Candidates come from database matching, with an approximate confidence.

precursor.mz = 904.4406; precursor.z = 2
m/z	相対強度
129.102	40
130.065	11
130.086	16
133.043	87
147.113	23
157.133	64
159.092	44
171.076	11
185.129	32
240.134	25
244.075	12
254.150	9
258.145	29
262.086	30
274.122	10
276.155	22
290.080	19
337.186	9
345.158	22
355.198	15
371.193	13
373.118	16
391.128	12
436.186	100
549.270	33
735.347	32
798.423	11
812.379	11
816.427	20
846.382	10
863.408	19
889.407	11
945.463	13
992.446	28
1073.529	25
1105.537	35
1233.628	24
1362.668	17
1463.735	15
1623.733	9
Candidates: {"ALC(cam)TEKLEQWLC(cam)EK": "near certain"}
PTMs: carbamidomethylation on C3 and carbamidomethylation on C12 | Formula: C78H126N20O25S2 | Monoisotopic mass: 1806.8644 Da | Share of listed intensity explained: 88% | Bond coverage: 12 of 13 | Taxon: Homo sapiens | Order not fixed by the main ion series: A1-L2
Matched peaks: 129.102 y(1)-H2O+, 130.086 y(1)-NH3+, 133.043 imm C(cam), 147.113 y(1)+, 157.133 a(2)+, 159.092 imm W, 185.129 b(2)+, 244.075 internal-C(cam)T-H2O, 258.145 y(2)-H2O+, 262.086 internal-C(cam)T, 274.122 internal-LC(cam), 276.155 y(2)+, 290.080 internal-C(cam)E, 345.158 b(3)+, 371.193 internal-LEQ, 373.118 internal-C(cam)TE-H2O, 391.128 internal-C(cam)TE, 436.186 y(3)+, 549.270 y(4)+, 735.347 y(5)+, 798.423 b(7)-H2O+, 812.379 y(12)++, 816.427 b(7)+, 846.382 y(6)-NH3+, 863.408 y(6)+, 945.463 b(8)+, 992.446 y(7)+, 1073.529 b(9)+, 1105.537 y(8)+, 1233.628 y(9)+, 1362.668 y(10)+

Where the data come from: This one is from Homo sapiens. Digest: trypsin. Which fragmentation method? HCD.